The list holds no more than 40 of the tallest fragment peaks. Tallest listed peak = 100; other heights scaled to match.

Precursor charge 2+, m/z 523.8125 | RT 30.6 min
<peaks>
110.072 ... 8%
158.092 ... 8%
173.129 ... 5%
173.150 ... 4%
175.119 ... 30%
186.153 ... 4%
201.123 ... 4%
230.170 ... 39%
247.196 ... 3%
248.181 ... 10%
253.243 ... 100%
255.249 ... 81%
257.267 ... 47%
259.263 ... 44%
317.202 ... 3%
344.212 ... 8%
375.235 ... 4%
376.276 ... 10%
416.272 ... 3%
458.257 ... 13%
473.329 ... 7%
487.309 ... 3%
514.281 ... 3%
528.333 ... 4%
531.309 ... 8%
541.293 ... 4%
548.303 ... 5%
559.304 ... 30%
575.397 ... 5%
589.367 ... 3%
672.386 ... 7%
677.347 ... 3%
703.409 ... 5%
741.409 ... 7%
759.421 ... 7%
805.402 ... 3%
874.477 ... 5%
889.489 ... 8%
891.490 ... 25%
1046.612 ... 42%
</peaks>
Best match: [TMT6plex]-NNTISLR
Confidence: 0.98
Calculated monoisotopic mass: 1045.6083 Da
Mass error: +2.1 ppm
Intensity explained: 35%
Backbone bonds with an ion: 6 of 6
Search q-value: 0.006
Measured neutral mass: 1045.610 Da
Identified fragments:
  1046.612 parent
  230.170 intact tag
  175.119 y1
  559.304 b3
  458.257 b2
  344.212 b1
  158.092 y1-NH3
  531.309 a3
  672.386 b4
  741.409 b5-H2O
  759.421 b5
  703.409 y6
  375.235 y3
  541.293 b3-H2O
  589.367 y5

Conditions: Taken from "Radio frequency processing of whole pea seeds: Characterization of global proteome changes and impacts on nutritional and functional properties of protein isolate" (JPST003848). Sample origin: Lathyrus oleraceus subsp. oleraceus. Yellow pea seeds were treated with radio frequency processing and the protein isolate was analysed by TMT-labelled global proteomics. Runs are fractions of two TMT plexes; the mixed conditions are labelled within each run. Sample conditions: material: seed protein isolate. Protein cleavage by trypsin. MS used: Q Exactive.